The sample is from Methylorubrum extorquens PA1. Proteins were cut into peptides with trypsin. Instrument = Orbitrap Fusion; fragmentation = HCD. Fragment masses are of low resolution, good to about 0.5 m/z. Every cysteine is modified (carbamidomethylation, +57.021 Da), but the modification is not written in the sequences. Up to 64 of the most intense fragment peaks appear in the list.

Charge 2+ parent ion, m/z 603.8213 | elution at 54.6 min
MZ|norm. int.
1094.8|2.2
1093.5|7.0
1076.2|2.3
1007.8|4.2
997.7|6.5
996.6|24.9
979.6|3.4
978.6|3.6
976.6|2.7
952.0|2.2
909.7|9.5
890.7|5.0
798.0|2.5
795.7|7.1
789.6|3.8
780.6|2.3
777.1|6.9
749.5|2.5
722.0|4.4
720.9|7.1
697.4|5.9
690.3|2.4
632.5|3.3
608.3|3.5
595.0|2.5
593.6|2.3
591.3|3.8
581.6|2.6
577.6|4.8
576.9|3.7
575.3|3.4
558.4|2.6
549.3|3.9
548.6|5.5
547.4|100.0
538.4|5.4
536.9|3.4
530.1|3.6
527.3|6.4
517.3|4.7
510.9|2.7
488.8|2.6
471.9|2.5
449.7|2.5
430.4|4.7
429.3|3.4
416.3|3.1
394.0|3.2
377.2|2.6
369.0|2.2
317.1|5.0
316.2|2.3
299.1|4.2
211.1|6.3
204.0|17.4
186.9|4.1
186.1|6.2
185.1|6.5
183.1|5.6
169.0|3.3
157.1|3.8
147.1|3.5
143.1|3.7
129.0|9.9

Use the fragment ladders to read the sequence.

The neutral mass calculated from the precursor m/z 603.8213 and charge 2+ is 1205.628 Da.

Reading the y ions from the C-terminus, with water plus a proton (19.018) as the start:
y1 147.1: +128.1 = K/Q
y2 204.0: +56.9 = G
y3 317.1: +113.1 = L/I
y4 430.4: +113.3 = L/I
y5 517.3: +86.9 = S
y 909.7: +392.4 = a stretch of undetermined residues
y 996.6: +86.9 = S
y 1093.5: +96.9 = P
From the final y ion to the whole peptide (MH+): 113.1 = L/I

The b series goes from the N-terminus, and its starting value is a proton (1.007):
b2 211.1: +210.1 = a mass that would fit L/I + P
b 575.3: +364.2 = a stretch of undetermined residues
b 690.3: +115.0 = D

Joining the ladders at b 575.3 and y 909.7: 277.4 = a mass that would fit N + Y

Sequence with mass gaps: LPS<277.4>DSLLG(K/Q). I and L are not distinguished.

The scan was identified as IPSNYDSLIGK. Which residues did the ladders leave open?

277.4: NY, 277.106 by calculation
Whole peptide: calculated 1205.629 Da, measured 1205.628.

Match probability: 99%
Labelled peaks: 547.4 is y10²⁺, 996.6 is y9, 204.0 is y2, 129.0 is y1-H2O, 909.7 is y8, 1093.5 is y10, 997.7 is y9 13C, 211.1 is b2, 183.1 is a2, 317.1 is y3, 517.3 is y5, 430.4 is y4, 147.1 is y1, 575.3 is b5, 558.4 is b5-NH3, 690.3 is b6